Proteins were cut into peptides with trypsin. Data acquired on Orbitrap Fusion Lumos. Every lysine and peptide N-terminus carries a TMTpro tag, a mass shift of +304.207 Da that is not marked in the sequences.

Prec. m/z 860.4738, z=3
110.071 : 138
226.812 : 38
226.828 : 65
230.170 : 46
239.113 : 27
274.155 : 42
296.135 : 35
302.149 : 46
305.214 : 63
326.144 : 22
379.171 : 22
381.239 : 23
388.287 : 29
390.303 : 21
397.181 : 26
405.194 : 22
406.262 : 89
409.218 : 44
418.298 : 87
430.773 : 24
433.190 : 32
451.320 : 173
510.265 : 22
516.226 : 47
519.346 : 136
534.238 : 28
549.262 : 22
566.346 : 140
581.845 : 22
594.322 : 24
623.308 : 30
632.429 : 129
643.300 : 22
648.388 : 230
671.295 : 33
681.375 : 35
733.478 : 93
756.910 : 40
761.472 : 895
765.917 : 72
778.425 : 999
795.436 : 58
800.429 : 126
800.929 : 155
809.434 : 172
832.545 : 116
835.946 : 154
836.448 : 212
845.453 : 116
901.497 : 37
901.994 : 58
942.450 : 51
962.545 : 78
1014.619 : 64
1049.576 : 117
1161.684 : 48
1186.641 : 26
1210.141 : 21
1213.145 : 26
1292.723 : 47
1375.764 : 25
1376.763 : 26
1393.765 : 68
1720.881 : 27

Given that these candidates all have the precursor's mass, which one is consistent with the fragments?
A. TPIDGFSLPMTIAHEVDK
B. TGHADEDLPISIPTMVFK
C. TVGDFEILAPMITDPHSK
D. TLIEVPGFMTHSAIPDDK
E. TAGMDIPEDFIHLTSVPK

Selected: D, TLIEVPGFMTHSAIPDDK.

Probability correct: 99%
Interpreted peaks: y1+ at 451.320, y2+ at 566.346, y3+ at 681.375, y4+ at 778.425, y6+ at 962.545, y7+ at 1049.576, y8+ at 1186.641, b1+ at 406.262, b2+ at 519.346, b3+ at 632.429, b4+ at 761.472, b7+ at 1014.619, b8+ at 1161.684, b9+ at 1292.723, b10+ at 1393.765, b11++ at 765.917, b12++ at 809.434, b14++ at 901.497, b10-H2O+ at 1375.764, b11-H2O++ at 756.910, b12-H2O++ at 800.429, b13-H2O++ at 835.946, a4+ at 733.478, int TH at 239.113, int HSA at 296.135, int PGF at 302.149, int THS at 326.144, int THSA at 397.181, int HSAI at 409.218, int PGFM at 433.190, int PGFMT at 534.238, int PGFMTH at 671.295, imm H at 110.071, tag ion at 305.214, b12-H2O++ iso1 at 800.929, b13-H2O++ iso1 at 836.448, b14++ iso1 at 901.994, b10-H2O+ iso1 at 1376.763